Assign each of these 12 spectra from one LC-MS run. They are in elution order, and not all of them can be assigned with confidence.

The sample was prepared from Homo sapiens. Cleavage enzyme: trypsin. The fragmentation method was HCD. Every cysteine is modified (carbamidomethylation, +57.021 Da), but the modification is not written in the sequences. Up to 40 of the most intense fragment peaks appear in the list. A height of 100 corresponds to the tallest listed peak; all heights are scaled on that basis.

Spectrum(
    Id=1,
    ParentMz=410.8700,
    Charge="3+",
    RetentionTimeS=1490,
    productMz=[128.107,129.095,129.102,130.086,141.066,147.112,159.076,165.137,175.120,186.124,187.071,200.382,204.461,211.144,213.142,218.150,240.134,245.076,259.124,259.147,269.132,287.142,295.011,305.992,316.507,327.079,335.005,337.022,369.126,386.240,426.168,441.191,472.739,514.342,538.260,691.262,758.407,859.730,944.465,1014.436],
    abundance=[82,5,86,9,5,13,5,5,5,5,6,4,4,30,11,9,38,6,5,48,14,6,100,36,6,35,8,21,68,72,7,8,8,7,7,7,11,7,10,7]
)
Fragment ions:
- 128.107: a1
- 129.102: y1-H2O
- 130.086: y1-NH3
- 147.112: y1
- 218.150: y2
- 240.134: int(PAA)
- 259.147: a2
- 269.132: b2-H2O
- 287.142: b2
- 386.240: y4
- 472.739: y9^2+
- 514.342: y5
- 538.260: y10^2+
- 758.407: y7
- 944.465: y9
Likeliest peptide: [Acetyl]-LMGEDEKPAAK [probable, 90%]

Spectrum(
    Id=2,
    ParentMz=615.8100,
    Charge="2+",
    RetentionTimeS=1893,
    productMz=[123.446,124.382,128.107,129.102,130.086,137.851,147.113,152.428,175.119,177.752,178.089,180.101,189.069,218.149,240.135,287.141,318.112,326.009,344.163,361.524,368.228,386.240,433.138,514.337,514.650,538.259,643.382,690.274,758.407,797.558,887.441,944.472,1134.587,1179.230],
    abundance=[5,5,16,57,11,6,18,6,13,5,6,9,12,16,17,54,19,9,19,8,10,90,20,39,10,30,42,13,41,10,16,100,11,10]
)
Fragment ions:
- 128.107: a1
- 129.102: y1-H2O
- 130.086: y1-NH3
- 147.113: y1
- 189.069: int(MG)
- 218.149: y2
- 240.135: int(PAA)
- 287.141: b2
- 318.112: int(MGE)
- 344.163: b3
- 368.228: y4-H2O
- 386.240: y4
- 433.138: int(MGED)
- 514.337: y5
- 538.259: y10^2+
- 643.382: y6
- 758.407: y7
- 887.441: y8
- 944.472: y9
Likeliest peptide: [Acetyl]-LMGEDEKPAAK [probable, 90%]

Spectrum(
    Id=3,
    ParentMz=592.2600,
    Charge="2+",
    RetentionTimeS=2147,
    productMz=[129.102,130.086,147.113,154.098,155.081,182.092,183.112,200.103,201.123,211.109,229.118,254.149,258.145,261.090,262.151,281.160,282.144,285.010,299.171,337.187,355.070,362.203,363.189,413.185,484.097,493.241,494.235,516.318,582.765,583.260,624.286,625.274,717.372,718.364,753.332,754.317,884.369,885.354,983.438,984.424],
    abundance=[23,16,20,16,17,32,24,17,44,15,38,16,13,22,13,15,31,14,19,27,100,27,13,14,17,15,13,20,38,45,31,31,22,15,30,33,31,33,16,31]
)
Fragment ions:
- 129.102: y1-H2O
- 130.086: y1-NH3
- 147.113: y1
- 182.092: b2-H2O
- 200.103: b2
- 258.145: y2-H2O
- 281.160: b3-H2O
- 282.144: b3-NH3
- 299.171: b3
- 363.189: y3
- 413.185: b4-NH3
- 494.235: y4
- 583.260: precursor-H2O^2+
- 625.274: y5
- 754.317: y6
- 885.354: y7
- 984.424: y8
Likeliest peptide: QAVMEMMSQ[Deamidated]K [probable, 90%] / QAVMEMMSQK as its M+1 isotope [outside chance, 5%]

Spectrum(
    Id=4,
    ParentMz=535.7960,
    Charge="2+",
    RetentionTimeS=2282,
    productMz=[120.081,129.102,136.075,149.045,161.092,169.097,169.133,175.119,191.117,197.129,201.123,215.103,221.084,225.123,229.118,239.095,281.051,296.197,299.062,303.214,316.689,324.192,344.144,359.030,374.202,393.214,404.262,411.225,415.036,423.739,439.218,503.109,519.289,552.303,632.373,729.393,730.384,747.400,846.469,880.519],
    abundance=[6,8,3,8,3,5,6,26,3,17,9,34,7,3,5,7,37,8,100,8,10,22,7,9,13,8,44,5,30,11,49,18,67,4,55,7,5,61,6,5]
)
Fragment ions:
- 175.119: y1
- 197.129: a2
- 201.123: int(DL-CO)
- 215.103: int(VD)
- 225.123: b2
- 229.118: int(DL)
- 296.197: a3
- 303.214: y2
- 316.689: y5^2+
- 324.192: b3
- 344.144: int(DLD)
- 374.202: y6^2+
- 404.262: y3
- 411.225: a4
- 423.739: y7^2+
- 439.218: b4
- 519.289: y4
- 552.303: b5
- 632.373: y5
- 729.393: y6-H2O
- 747.400: y6
- 846.469: y7
Likeliest peptide: [Gln->pyro-Glu]-QIVDLDTKR [secure, 99%]

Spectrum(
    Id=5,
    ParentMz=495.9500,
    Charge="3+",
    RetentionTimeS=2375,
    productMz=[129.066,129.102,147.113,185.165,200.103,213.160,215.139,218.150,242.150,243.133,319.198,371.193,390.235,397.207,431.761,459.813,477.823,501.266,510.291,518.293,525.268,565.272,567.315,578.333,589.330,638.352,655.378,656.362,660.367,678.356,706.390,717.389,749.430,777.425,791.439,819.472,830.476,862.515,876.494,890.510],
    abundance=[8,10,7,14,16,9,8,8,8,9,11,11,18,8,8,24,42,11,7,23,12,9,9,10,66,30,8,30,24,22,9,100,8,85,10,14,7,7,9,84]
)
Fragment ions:
- 129.066: int(GA)
- 129.102: y1-H2O
- 147.113: y1
- 200.103: int(AQ)
- 215.139: a2
- 218.150: y2
- 242.150: int(QL)
- 243.133: b2
- 319.198: y3
- 371.193: b3
- 390.235: y4
- 501.266: y5-NH3
- 518.293: y5
- 567.315: b5-H2O
- 589.330: y6
- 638.352: b6-H2O
- 656.362: b6
- 660.367: y7
- 678.356: y14-NH3^2+
- 717.389: y8
- 830.476: y9
Likeliest peptide: IQ[Deamidated]QLTALGAAQATAK [favoured, 65%] / IQQ[Deamidated]LTALGAAQATAK [outside chance, 25%]

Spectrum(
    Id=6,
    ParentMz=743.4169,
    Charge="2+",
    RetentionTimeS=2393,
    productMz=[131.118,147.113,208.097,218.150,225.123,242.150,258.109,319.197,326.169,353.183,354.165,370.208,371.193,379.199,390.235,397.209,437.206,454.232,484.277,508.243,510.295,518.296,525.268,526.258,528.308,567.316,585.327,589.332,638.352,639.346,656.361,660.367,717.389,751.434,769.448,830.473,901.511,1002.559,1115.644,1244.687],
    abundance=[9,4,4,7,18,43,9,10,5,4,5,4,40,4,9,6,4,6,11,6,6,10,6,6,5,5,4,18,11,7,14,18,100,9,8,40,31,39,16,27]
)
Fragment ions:
- 147.113: y1
- 218.150: y2
- 225.123: b2-NH3
- 242.150: b2
- 258.109: int(QQ[Deamidated])
- 319.197: y3
- 353.183: b3-H2O
- 354.165: b3-NH3
- 371.193: b3
- 390.235: y4
- 484.277: b4
- 518.296: y5
- 567.316: b5-H2O
- 585.327: b5
- 589.332: y6
- 638.352: b6-H2O
- 656.361: b6
- 660.367: y7
- 717.389: y8
- 751.434: b7-H2O
- 769.448: b7
- 830.473: y9
- 901.511: y10
- 1002.559: y11
- 1115.644: y12
- 1244.687: y13
Likeliest peptide: IQQ[Deamidated]LTALGAAQATAK [secure, 99%]

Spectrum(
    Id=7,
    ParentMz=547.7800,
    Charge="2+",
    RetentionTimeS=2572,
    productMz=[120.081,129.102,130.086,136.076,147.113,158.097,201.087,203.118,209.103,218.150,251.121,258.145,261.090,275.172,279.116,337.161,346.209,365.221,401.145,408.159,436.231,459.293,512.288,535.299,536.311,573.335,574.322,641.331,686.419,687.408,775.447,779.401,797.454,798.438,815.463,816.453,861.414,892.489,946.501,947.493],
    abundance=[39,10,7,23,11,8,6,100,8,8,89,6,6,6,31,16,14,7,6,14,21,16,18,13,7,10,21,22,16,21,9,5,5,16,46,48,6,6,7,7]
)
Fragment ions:
- 120.081: imm. F
- 129.102: y1-H2O
- 130.086: y1-NH3
- 147.113: y1
- 251.121: a2
- 258.145: y2-NH3
- 261.090: int(ME)
- 275.172: y2
- 279.116: b2
- 346.209: y3
- 408.159: b3
- 459.293: y4
- 574.322: y5
- 687.408: y6
- 798.438: y7-H2O
- 816.453: y7
- 947.493: y8
Likeliest peptide: FMELN[Deamidated]LAQK [probable, 95%]

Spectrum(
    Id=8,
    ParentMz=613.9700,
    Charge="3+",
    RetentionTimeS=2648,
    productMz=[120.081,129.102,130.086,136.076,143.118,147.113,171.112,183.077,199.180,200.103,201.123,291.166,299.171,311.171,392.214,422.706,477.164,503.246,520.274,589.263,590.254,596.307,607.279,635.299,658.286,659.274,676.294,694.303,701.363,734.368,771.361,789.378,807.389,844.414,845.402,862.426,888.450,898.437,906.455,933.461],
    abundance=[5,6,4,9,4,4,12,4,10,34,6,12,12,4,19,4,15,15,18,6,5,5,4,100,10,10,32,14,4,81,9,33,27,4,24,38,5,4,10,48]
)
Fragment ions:
- 129.102: y1-H2O
- 130.086: y1-NH3
- 136.076: imm. Y
- 143.118: int(VA-CO)
- 147.113: y1
- 171.112: int(VA)
- 200.103: int(AQ)
- 201.123: int(IS)
- 291.166: y3
- 299.171: int(VAQ)
- 392.214: y4
- 477.164: b4-NH3
- 503.246: y5-NH3
- 520.274: y5
- 589.263: b5-H2O
- 635.299: y6
- 676.294: b6-H2O
- 694.303: b6
- 734.368: y7
- 789.378: b7-H2O
- 807.389: b7
- 844.414: y8-H2O
- 845.402: y8-NH3
- 862.426: y8
- 888.450: b8-H2O
- 906.455: b8
- 933.461: y9
Likeliest peptide: QSYDISIVAQVDQTGSK as its M+1 isotope [probable, 90%]

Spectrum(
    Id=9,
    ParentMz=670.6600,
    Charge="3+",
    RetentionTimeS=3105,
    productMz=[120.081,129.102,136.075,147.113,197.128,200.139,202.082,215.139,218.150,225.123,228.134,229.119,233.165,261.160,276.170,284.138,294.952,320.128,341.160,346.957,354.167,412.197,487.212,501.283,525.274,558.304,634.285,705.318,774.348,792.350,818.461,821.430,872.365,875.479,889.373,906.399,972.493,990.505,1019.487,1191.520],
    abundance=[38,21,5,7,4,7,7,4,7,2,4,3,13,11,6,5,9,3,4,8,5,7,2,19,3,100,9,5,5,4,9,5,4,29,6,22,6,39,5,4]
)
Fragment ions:
- 120.081: imm. F
- 129.102: y1-H2O
- 147.113: y1
- 200.139: y2-H2O
- 202.082: int(SN)
- 218.150: y2
- 228.134: int(NI)
- 229.119: int(ID)
- 233.165: int(FL-CO)
- 261.160: int(FL)
- 276.170: b2
- 284.138: int(PW)
- 341.160: int(GPW)
- 412.197: int(GPWA)
- 487.212: int(KEND)
- 501.283: y4
- 558.304: y5
- 634.285: b5
- 705.318: b6
- 774.348: b7-H2O
- 792.350: b7
- 818.461: y7
- 875.479: y8
- 889.373: b8-NH3
- 906.399: b8
- 972.493: y9-H2O
- 990.505: y9
- 1019.487: b9
- 1191.520: b11
Likeliest peptide: FKENDASNIDGFLGPWAK as its M+1 isotope [probable, 90%]

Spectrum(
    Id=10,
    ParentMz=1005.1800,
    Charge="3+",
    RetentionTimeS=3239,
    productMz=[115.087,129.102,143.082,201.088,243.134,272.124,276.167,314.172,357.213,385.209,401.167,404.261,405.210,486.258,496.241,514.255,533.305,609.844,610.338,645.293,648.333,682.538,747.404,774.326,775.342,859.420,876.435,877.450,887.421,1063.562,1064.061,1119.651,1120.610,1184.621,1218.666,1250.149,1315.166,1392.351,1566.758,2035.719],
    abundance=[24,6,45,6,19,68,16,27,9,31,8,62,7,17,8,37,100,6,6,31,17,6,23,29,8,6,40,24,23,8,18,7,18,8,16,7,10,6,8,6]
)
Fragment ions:
- 115.087: a2
- 129.102: y1-H2O
- 143.082: b2
- 201.088: int(AE)
- 243.134: int(EL)
- 272.124: b3
- 314.172: int(AEL)
- 357.213: a4
- 385.209: b4
- 404.261: y3
- 486.258: a5
- 496.241: b5-H2O
- 514.255: b5
- 533.305: y4
- 609.844: y10^2+
- 645.293: b6
- 648.333: y5
- 747.404: y6
- 774.326: b7
- 859.420: y7-NH3
- 876.435: y7
- 887.421: b8
- 1063.562: y18^2+
- 1064.061: y18^2+ 13C
- 1184.621: y20^2+
- 1218.666: y10
- 1250.149: y21^2+
- 1566.758: b14
Likeliest peptide: AAELEMELNEHSLVIDTLKEVDETRK as its M+1 isotope [probable, 90%]

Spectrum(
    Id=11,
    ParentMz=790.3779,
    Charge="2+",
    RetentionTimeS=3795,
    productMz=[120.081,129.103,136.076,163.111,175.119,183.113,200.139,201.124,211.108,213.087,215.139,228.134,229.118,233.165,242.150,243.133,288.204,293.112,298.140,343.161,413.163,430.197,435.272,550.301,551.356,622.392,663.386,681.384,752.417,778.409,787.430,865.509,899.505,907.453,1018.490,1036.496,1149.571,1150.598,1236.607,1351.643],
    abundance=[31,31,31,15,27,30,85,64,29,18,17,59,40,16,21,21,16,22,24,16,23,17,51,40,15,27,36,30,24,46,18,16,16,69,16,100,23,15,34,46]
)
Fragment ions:
- 120.081: imm. F
- 175.119: y1
- 183.113: int(SL-H2O)
- 200.139: a2
- 201.124: int(SL)
- 211.108: b2-NH3
- 215.139: int(LE-CO)
- 228.134: b2
- 229.118: int(LD)
- 243.133: int(LE)
- 288.204: y2
- 343.161: b3
- 413.163: b4-NH3
- 430.197: b4
- 435.272: y3
- 550.301: y4
- 663.386: y5
- 778.409: y6
- 907.453: y7
- 1018.490: y8-H2O
- 1036.496: y8
- 1149.571: y9
- 1236.607: y10
- 1351.643: y11
Likeliest peptide: NLDSLEEDLDFLR as its M+1 isotope [favoured, 80%] / N[Deamidated]LDSLEEDLDFLR [outside chance, 10%]

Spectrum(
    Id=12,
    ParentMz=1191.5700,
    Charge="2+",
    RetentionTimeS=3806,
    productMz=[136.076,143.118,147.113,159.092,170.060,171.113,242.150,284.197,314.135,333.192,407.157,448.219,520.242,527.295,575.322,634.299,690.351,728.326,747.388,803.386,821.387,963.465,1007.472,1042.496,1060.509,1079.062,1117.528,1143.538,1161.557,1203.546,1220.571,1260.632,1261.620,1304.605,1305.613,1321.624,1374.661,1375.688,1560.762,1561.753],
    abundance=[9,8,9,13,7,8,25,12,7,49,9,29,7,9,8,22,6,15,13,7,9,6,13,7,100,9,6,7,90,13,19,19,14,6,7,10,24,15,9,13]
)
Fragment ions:
- 136.076: imm. Y
- 143.118: a2
- 147.113: y1
- 159.092: imm. W
- 171.113: b2
- 242.150: int(LQ)
- 284.197: b3
- 314.135: int(PTD)
- 333.192: y2
- 407.157: int(QYD)
- 448.219: y3
- 520.242: int(LQYD)
- 575.322: b5
- 634.299: y4
- 690.351: b6
- 728.326: int(PTDLWD)
- 747.388: y5
- 821.387: b7
- 963.465: y7
- 1007.472: b8
- 1042.496: y8-H2O
- 1060.509: y8
- 1143.538: y9-H2O
- 1161.557: y9
- 1203.546: b10-NH3
- 1220.571: b10
- 1260.632: y10
- 1304.605: b11-NH3
- 1305.613: b11-NH3 13C
- 1321.624: b11
- 1374.661: y11
- 1560.762: y12
- 1561.753: y12 13C
Likeliest peptide: GILQYDMWNVTPTDLWDWK as its M+1 isotope [probable, 90%]